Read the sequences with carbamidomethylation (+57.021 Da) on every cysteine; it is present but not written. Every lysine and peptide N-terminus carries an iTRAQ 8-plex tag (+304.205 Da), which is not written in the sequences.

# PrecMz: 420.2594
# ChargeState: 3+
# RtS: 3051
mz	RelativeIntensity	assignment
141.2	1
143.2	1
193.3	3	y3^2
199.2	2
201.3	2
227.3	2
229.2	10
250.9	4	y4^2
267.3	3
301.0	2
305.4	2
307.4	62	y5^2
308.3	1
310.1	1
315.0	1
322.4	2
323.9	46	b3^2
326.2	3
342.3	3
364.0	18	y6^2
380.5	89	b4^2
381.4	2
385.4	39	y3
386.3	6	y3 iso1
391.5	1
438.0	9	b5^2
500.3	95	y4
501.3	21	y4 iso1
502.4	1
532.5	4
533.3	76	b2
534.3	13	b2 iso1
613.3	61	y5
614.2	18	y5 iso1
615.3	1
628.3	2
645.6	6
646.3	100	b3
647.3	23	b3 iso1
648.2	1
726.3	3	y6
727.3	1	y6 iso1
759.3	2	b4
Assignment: DILIDPIR
Conf.: 0.98
Calculated mass: 1257.7599 Da; Error: -2.8 ppm; Neutral mass: 1257.756 Da; Order not fixed by the main ion series: D1-I2, P6-R8

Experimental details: Sample source (organism): Rattus rattus. The protein sample was treated with trypsin for digestion. The mass spectrometer used was LTQ Orbitrap Velos, with CID as the fragmentation method. Fragment masses are of low resolution, good to about 0.5 m/z.